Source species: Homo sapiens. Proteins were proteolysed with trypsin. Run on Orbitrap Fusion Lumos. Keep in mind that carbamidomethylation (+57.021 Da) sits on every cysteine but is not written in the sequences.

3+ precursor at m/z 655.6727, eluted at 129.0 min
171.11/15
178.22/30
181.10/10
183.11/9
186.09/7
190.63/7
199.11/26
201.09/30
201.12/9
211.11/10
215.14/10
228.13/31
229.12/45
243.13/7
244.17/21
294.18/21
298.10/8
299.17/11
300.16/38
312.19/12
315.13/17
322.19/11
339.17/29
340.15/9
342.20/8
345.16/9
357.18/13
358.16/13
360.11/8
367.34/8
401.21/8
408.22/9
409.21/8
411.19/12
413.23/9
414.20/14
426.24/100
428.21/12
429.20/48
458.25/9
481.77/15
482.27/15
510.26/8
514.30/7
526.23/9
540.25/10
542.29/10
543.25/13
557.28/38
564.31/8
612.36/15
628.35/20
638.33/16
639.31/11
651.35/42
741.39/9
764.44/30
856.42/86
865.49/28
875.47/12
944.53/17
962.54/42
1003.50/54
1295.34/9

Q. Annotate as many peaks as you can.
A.
ion	m/z
int(PTI-H2O)	294.18
int(PTI)	312.19
y2	322.19
int(LED-H2O)	340.15
int(VLE)	342.20
int(LED)	358.16
y8²⁺	481.77
y4	564.31
b5	612.36
y5	651.35
b6	741.39
y6	764.44
b7	856.42
y7	865.49
y8-H2O	944.53
y8	962.54
b8	1003.50

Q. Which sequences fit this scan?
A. DRQVLEDFPTISLEFR (confidence 0.99)

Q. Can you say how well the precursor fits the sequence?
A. theoretical_mz=655.6741; error=-2.1 ppm.

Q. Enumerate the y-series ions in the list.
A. y2, y4, y5, y6, y7 and y8.

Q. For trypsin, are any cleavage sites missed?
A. Yes, 1; the enzyme did not cut after R2.

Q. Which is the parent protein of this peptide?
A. Squalene synthase (FDFT1, P37268), residues 118 to 133.